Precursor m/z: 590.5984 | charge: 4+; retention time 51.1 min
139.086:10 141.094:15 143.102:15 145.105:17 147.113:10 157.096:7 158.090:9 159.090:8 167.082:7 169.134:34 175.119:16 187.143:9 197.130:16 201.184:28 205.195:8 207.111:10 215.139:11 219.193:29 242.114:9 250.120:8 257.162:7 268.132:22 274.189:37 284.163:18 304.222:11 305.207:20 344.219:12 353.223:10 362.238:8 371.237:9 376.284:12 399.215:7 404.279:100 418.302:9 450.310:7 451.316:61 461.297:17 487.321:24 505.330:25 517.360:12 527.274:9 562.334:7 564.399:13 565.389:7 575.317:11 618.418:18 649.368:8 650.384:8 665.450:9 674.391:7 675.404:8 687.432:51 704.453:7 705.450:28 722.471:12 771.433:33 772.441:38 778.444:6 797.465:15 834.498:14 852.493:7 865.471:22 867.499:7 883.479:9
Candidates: {"[iTRAQ8plex]-VTLSFPSTLQTGTGTLK[iTRAQ8plex]": 0.99}
Modifications: an iTRAQ 8-plex tag on the N-terminus and an iTRAQ 8-plex tag on K17 | Theoretical neutral mass: 2358.3620 Da | Precursor mass error: +1.1 ppm | Share of listed intensity explained: 40% | Backbone bonds with an ion: 8 of 16 | Order not shown by the fragments: F5-T13
What each peak is: 451.32 is y1 | 564.40 is y2 | 665.45 is y3 | 722.47 is y4 | 404.28 is b1 | 505.33 is b2 | 618.42 is b3 | 705.45 is b4 | 274.19 is y2-NH3 2+ | 704.45 is y4-H2O | 353.22 is y4-NH3 2+ | 487.32 is b2-H2O | 687.43 is b4-H2O | 834.50 is b5-H2O | 376.28 is a1

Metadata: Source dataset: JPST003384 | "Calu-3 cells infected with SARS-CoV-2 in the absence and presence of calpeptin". Derived from Homo sapiens. The sample: strain: Calu-3; material: cells. enzyme=trypsin. Instrument = TripleTOF 5600.